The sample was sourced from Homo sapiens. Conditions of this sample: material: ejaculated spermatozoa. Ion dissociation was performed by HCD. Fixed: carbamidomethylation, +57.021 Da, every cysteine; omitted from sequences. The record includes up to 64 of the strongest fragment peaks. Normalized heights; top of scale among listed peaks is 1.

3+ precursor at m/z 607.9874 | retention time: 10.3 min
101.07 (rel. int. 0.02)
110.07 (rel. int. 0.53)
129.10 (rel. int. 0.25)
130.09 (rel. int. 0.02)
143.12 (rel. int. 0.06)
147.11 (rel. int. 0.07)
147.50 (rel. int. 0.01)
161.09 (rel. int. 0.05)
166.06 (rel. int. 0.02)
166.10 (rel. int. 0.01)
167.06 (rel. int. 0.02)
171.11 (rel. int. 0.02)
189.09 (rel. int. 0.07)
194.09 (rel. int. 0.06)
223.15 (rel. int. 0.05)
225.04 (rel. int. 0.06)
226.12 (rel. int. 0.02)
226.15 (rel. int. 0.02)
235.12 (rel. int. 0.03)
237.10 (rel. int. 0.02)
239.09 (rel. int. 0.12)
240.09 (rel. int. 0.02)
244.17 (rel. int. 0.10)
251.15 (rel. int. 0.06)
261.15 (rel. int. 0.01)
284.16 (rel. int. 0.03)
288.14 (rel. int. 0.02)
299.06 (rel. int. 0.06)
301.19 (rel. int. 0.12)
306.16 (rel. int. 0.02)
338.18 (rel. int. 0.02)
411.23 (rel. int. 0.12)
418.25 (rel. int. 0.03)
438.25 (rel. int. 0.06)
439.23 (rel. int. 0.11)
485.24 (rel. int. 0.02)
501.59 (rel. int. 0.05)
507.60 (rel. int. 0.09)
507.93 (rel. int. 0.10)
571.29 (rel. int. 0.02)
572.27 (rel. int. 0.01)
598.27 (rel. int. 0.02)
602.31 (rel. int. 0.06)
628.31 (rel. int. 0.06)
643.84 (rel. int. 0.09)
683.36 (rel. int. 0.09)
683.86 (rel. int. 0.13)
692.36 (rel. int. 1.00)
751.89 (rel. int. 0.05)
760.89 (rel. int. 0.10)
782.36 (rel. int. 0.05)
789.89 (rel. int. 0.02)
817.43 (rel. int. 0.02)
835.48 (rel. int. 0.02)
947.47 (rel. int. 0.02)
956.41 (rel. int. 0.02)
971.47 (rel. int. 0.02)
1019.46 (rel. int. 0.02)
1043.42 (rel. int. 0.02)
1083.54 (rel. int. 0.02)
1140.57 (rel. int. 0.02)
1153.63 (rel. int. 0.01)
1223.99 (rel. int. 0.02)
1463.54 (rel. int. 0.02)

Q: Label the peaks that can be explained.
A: 147.11 (y1), 244.17 (y2), 301.19 (y3), 438.25 (y4), 418.25 (y7²⁺), 643.84 (y11²⁺), 692.36 (y12²⁺), 760.89 (y13²⁺), 817.43 (y14²⁺), 189.09 (b2), 439.23 (b4), 789.89 (b14²⁺), 129.10 (y1-H2O), 130.09 (y1-NH3), 226.15 (y2-H2O), 683.36 (y12-H2O²⁺), 751.89 (y13-H2O²⁺), 284.16 (b3-H2O), 683.86 (b12-H2O²⁺), 161.09 (a2), 411.23 (a4), 602.31 (precursor-NH3³⁺), 223.15 (internal-LH-CO), 235.12 (internal-HP), 251.15 (internal-LH), 306.16 (internal-HPA), 338.18 (internal-SLH), 101.07 (imm(Q)), 110.07 (imm(H))

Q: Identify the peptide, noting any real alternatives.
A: TSLHPAHQDRLQHGPK
Confidence in the match: 99%

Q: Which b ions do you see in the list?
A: b2, b4 and b14.

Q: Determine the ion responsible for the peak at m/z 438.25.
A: The ion observed at m/z 438.25 is y4. It represents the last 4 residues (HGPK), charge 1+.

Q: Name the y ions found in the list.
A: y1, y2, y3, y4, y7, y11, y12, y13 and y14.